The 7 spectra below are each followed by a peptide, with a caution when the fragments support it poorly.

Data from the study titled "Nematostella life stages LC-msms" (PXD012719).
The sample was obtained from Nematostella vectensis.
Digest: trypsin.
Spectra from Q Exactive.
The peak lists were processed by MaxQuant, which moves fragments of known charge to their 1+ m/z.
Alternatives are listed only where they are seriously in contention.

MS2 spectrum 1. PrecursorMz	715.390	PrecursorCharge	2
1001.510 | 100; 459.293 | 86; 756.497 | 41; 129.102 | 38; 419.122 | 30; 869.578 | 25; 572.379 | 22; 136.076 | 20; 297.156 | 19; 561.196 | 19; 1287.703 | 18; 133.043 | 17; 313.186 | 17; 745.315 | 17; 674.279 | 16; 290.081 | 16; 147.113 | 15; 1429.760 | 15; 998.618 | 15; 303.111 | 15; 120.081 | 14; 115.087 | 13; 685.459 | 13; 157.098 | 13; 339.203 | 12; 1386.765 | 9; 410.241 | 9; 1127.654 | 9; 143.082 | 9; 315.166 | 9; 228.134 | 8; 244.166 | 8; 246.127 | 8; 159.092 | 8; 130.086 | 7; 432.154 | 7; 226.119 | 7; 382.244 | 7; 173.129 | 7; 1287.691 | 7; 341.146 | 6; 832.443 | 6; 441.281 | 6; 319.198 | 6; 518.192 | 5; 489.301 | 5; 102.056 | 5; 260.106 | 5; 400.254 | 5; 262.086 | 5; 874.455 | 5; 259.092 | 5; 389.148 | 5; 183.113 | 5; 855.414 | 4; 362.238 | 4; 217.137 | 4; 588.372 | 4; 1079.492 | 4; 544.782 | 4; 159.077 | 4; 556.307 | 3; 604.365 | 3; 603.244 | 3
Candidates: {"[+43.0058]-VC[+57.0215]EEIAIIPSKK": "90%"}
Peak assignments: 147.113 y1; 362.238 y3; 459.293 y4; 572.379 y5; 685.459 y6; 756.497 y7; 869.578 y8; 998.618 y9; 1127.654 y10; 1287.703 y11; 143.082 b1; 303.111 b2; 432.154 b3; 561.196 b4; 674.279 b5; 745.315 b6; 129.102 y1-H2O; 130.086 y1-NH3; 441.281 y4-H2O; 115.087 a1; 1429.760 prec; 259.092 internal-EE; 262.086 internal-C[+57.0215]E-CO; 290.081 internal-C[+57.0215]E; 313.186 internal-PSK; 419.122 internal-C[+57.0215]EE; 102.056 E immonium; 133.043 C(cam) immonium

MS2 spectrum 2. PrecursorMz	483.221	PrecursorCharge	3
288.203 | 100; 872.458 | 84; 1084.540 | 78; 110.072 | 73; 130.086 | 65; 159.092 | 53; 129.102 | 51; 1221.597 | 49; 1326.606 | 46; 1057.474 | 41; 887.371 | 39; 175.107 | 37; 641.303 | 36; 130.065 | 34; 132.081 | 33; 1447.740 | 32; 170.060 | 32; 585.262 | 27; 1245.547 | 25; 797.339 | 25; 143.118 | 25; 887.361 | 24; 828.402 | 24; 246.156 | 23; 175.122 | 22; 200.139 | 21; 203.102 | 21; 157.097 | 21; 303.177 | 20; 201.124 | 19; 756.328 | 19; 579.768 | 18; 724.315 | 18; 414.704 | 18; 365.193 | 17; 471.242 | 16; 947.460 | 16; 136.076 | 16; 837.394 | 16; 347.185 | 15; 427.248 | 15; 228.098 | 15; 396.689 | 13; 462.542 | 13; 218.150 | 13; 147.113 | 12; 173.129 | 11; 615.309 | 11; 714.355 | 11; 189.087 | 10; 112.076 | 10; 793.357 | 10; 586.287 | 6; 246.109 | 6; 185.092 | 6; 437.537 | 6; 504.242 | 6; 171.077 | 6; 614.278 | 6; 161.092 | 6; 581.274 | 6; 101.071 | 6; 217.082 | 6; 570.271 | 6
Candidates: {"TTSTGIMDHEEAR": "99%"}
Peak assignments: 175.122 y1; 246.156 y2; 504.242 y4; 641.303 y5; 756.328 y6; 887.371 y7; 1057.474 y9; 579.768 y10++; 1245.547 y11; 203.102 b2; 614.278 y11-H2O++; 185.092 b2-H2O; 175.107 a2; 228.098 internal-STG-H2O; 246.109 internal-STG; 110.072 H immonium

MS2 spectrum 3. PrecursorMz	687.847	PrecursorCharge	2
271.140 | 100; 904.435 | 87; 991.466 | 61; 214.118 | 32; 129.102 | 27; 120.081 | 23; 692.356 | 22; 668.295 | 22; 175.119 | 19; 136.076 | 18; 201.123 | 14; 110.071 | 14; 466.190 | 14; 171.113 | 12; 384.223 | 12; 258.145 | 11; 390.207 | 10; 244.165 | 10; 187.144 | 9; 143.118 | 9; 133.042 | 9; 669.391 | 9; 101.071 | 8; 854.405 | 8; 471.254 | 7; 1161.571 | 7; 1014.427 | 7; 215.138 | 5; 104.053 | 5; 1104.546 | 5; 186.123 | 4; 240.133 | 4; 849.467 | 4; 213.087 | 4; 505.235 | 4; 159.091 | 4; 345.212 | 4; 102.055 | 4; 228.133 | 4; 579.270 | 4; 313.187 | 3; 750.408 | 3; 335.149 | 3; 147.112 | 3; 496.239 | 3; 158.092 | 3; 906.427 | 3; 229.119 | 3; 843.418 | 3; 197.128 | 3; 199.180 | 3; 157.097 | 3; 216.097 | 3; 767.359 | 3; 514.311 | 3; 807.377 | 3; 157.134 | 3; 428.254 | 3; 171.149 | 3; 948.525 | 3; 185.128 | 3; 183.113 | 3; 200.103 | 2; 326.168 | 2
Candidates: {"[+43.0058]-GLGLSPDLIMC[+57.0215]R": "90%"}
Peak assignments: 175.119 y1; 335.149 y2; 466.190 y3; 579.270 y4; 692.356 y5; 807.377 y6; 904.435 y7; 991.466 y8; 496.239 y8++; 1104.546 y9; 1161.571 y10; 214.118 b2; 271.140 b3; 384.223 b4; 471.254 b5; 158.092 y1-NH3; 186.123 a2; 143.118 internal-LG-CO; 171.113 internal-LG; 183.113 internal-LS-H2O; 201.123 internal-LS; 213.087 internal-PD; 229.119 internal-DL; 240.133 internal-GLS-H2O; 258.145 internal-GLS; 326.168 internal-PDL; 104.053 M immonium; 133.042 C(cam) immonium

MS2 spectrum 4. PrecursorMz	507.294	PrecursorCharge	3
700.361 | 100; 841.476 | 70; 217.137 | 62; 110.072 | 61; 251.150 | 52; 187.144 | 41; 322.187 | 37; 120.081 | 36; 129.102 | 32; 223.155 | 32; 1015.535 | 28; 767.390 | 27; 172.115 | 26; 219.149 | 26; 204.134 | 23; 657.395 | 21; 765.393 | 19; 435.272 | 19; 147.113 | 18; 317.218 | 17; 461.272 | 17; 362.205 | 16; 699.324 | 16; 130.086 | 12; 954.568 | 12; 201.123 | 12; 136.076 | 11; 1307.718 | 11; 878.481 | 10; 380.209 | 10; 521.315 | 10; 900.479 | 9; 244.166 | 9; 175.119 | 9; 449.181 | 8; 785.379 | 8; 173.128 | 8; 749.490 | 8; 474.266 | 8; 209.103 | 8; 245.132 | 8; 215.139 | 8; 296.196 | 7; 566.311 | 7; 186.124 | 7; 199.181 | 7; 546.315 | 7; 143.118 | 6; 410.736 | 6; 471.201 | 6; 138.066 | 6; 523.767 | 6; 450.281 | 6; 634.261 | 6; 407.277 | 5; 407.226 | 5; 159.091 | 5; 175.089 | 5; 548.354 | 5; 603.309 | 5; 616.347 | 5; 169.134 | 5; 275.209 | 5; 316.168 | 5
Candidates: {"MIAIHLPSPVVSQK": "99%"}
Peak assignments: 147.113 y1; 362.205 y3; 461.272 y4; 657.395 y6; 841.476 y8; 954.568 y9; 546.315 y10++; 245.132 b2; 316.168 b3; 566.311 b5; 129.102 y1-H2O; 130.086 y1-NH3; 217.137 a2; 296.196 internal-PVV; 322.187 internal-AIH; 435.272 internal-IAIH; 110.072 H immonium

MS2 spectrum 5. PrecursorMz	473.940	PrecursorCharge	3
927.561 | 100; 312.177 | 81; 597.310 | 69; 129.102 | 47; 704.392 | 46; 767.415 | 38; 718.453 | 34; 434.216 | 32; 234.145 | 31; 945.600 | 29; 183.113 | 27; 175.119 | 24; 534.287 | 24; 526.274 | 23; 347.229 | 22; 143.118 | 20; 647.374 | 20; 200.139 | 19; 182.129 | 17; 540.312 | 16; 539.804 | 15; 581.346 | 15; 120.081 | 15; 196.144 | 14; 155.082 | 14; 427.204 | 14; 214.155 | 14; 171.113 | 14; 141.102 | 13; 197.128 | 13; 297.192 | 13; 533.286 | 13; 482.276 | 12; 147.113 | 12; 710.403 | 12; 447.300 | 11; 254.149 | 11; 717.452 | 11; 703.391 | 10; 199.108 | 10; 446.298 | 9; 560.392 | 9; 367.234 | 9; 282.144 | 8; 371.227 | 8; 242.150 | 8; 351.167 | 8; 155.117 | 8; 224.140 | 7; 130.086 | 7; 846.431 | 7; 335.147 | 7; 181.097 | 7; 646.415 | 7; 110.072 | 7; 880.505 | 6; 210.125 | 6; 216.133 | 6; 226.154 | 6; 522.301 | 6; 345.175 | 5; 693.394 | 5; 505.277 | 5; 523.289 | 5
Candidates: {"[+43.0058]-KVAPTIGIAVDHR": "75%", "anything else": "25%"}
Peak assignments: 175.119 y1; 312.177 y2; 427.204 y3; 526.274 y4; 597.310 y5; 767.415 y7; 880.505 y8; 539.804 y10++; 540.312 b5; 482.276 y9-H2O++; 254.149 b2-NH3; 522.301 b5-H2O; 523.289 b5-NH3; 693.394 b7-NH3; 710.403 prec++; 242.150 internal-GIA; 110.072 H immonium

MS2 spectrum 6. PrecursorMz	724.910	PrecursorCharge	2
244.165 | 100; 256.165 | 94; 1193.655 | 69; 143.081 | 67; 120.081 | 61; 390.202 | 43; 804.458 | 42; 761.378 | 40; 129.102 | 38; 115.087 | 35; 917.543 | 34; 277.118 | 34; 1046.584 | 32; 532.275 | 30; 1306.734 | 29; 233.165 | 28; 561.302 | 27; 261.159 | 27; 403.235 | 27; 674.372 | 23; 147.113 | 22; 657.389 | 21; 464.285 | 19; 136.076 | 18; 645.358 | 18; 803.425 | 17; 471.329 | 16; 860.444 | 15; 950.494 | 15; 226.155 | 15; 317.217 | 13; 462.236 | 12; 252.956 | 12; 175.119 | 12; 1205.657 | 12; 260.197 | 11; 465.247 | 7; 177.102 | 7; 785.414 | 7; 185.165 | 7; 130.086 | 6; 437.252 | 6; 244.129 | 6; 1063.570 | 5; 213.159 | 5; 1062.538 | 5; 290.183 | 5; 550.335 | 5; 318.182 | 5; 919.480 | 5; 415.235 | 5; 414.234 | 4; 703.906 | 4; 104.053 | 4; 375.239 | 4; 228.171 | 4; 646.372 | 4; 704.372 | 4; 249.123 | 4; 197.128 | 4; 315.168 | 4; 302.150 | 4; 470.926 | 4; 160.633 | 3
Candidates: {"[+43.0058]-VLFELFADKVPK": "85%", "anything else": "15%"}
Peak assignments: 147.113 y1; 244.165 y2; 471.329 y4; 657.389 y6; 804.458 y7; 917.543 y8; 1046.584 y9; 1193.655 y10; 1306.734 y11; 143.081 b1; 256.165 b2; 403.235 b3; 532.275 b4; 645.358 b5; 1205.657 b10; 129.102 y1-H2O; 130.086 y1-NH3; 226.155 y2-H2O; 115.087 a1; 228.171 a2; 375.239 a3; 197.128 internal-VP; 233.165 internal-LF-CO; 244.129 internal-DK; 249.123 internal-FE-CO; 261.159 internal-LF; 277.118 internal-FE; 315.168 internal-ADK; 390.202 internal-LFE; 414.234 internal-ADKV; 462.236 internal-FADK; 120.081 F immonium

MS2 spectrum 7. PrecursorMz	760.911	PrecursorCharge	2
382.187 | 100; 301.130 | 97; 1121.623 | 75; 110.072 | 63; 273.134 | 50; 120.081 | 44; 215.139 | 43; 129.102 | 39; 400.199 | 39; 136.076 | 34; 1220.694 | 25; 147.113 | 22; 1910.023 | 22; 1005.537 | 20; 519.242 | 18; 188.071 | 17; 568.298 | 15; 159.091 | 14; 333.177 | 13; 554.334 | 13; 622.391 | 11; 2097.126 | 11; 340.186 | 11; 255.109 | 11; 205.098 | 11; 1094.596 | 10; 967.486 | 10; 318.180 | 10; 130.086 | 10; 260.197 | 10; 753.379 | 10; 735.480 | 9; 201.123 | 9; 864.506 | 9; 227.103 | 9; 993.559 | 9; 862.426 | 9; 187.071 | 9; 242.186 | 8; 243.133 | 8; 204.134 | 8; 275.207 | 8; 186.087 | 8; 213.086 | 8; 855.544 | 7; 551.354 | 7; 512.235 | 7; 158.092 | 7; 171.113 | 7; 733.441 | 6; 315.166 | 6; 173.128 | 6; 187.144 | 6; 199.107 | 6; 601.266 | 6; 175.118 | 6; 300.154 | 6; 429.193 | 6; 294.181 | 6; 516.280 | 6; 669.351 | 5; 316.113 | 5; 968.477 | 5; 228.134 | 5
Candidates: {"HYVPELIDFFIK": "99%"}
Peak assignments: 147.113 y1; 260.197 y2; 554.334 y4; 1121.623 y9; 1220.694 y10; 301.130 b2; 400.199 b3; 967.486 b8; 129.102 y1-H2O; 130.086 y1-NH3; 242.186 y2-H2O; 382.187 b3-H2O; 273.134 a2; 199.107 internal-PE-CO; 215.139 internal-EL-CO; 227.103 internal-PE; 243.133 internal-EL; 340.186 internal-PEL; 568.298 internal-PELID; 110.072 H immonium; 120.081 F immonium; 136.076 Y immonium